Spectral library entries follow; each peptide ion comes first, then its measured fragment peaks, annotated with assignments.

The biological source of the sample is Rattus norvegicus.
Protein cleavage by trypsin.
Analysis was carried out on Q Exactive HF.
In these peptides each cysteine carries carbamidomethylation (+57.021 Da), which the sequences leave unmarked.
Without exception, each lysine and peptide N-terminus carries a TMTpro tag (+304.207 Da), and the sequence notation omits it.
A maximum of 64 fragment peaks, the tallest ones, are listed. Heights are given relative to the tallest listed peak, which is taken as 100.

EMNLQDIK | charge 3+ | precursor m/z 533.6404
110.0712 100
120.0807 27
159.0916 31
167.0927 4
195.0874 3
201.1233 3
222.1025 5
230.1702 9
233.1802 6
305.2144 19 whole tag
323.2250 30
364.2516 7
388.2881 4
420.2415 3
424.2879 13
434.2568 22 b1
440.2828 13
451.3198 55 y1
452.2828 34
538.3522 17
564.4037 15 y2
565.2971 17 b2
578.3104 3
610.3690 7
635.4048 34
638.3622 13
651.3459 6 a3
679.3412 52 b3
679.4294 18 y3
693.3360 9
730.3986 3
747.4266 13
759.3593 8
764.4251 6 a4
775.4226 4
790.4641 5 y4-NH3
792.4231 10 b4
793.4120 3
830.3955 6
847.4857 3
891.4498 3
896.4472 4
901.4712 4
929.4637 4
1035.5133 5 b6
1058.5283 4
1062.5413 6
1063.7119 5
1072.5970 7
1134.7490 3
1198.6003 3
1218.6646 9
1236.5743 5
1243.5938 8
1254.6147 4
1310.6283 4
1396.7137 47
1412.7465 5
1439.7566 7
1467.7513 28
1519.8083 3
1538.8248 11
1566.8186 11
1736.9254 7
Confidence in the match: high